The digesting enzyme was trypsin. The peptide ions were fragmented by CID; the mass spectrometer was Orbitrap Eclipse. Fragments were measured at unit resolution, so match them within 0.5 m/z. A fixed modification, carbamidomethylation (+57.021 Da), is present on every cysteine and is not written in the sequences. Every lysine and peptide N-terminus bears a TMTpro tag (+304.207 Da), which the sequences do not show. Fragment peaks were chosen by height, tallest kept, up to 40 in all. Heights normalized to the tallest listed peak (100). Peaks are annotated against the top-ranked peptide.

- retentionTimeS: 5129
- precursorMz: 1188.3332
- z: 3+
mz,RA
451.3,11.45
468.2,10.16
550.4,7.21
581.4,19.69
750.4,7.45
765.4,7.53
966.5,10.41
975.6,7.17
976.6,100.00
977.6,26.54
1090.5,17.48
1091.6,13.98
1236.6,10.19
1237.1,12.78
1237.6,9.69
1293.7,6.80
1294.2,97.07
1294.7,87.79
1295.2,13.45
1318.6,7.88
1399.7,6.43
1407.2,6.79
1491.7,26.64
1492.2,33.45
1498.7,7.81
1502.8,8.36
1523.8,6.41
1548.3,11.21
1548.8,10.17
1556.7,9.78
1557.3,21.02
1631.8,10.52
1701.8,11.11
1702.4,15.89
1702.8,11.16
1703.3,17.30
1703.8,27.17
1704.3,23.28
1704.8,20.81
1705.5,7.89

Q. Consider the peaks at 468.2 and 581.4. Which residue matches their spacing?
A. Observed 113.2, residue mass 113.1, matched to leucine or isoleucine (L/I).

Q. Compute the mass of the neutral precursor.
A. Mass (neutral) 3561.978 Da, computed as (m/z − 1.00728) × 3.

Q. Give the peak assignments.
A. y1 at 451.3, b1 at 468.2, y2 at 550.4, b2 at 581.4, y4 at 750.4, b4 at 765.4, y12^2+ at 966.5, b6 at 975.6, y6 at 976.6, y6 isotope at 977.6, b7 at 1090.5, y7 at 1091.6, b17^2+ at 1236.6, b18^2+ at 1294.2, b9 at 1318.6, y20^2+ at 1399.7, b20^2+ at 1407.2, y22^2+ at 1492.2, b11 at 1502.8, y8 at 1523.8, y23^2+ at 1548.8, b23^2+ at 1556.7, b12 at 1631.8

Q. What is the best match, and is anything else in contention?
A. YLPSPLDVEAIEGHDVKDPETVVK (prob. 99%)

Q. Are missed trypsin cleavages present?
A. 1, namely after K17.

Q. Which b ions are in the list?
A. b1, b2, b4, b6, b7, b9, b11, b12, b17, b18, b20 and b23.